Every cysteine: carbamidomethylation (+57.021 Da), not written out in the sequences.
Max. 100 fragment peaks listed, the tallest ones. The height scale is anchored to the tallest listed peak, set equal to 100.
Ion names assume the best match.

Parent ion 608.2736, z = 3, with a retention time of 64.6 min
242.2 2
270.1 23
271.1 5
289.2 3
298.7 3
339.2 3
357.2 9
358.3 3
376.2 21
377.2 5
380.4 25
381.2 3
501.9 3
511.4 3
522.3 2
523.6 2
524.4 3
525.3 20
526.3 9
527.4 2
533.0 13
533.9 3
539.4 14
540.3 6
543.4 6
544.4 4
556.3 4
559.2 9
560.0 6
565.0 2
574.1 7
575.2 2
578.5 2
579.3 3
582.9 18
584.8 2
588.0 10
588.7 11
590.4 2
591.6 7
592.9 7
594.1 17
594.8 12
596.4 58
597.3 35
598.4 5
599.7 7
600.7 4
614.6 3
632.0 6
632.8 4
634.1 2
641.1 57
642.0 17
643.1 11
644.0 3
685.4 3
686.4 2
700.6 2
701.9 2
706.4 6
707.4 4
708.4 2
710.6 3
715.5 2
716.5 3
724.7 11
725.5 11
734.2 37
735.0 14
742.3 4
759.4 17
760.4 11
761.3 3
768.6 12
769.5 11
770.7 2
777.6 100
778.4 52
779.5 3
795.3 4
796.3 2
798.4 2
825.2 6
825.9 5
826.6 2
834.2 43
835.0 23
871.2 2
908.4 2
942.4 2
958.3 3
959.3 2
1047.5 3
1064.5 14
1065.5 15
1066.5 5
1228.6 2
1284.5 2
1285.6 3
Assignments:
289.2 → y(2)
376.2 → y(3)
539.4 → y(4)
596.4 → y(5)
759.4 → y(6)
380.4 → y(6)++
501.9 → y(8)++
559.2 → y(9)++
641.1 → y(10)++
734.2 → y(11)++
777.6 → y(12)++
834.2 → y(13)++
357.2 → b(3)
543.4 → b(4)
706.4 → b(5)
1064.5 → b(8)
533.0 → b(8)++
1284.5 → b(10)
579.3 → y(5)-NH3
339.2 → b(3)-H2O
525.3 → b(4)-H2O
1047.5 → b(8)-NH3
270.1 → b(2) or y(4)++
377.2 → y(3) iso1
526.3 → b(4)-H2O iso1
540.3 → y(4) iso1
760.4 → y(6) iso1
Plausible peptides:
1) [Carbamyl]-LISWYDNEYGYSNR	80%

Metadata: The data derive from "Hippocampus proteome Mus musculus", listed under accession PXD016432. The sample comes from Mus musculus. The protease here was trypsin. Instrument and fragmentation method: Orbitrap Fusion ETD, CID. The fragment scans are low resolution (about ±0.5 m/z).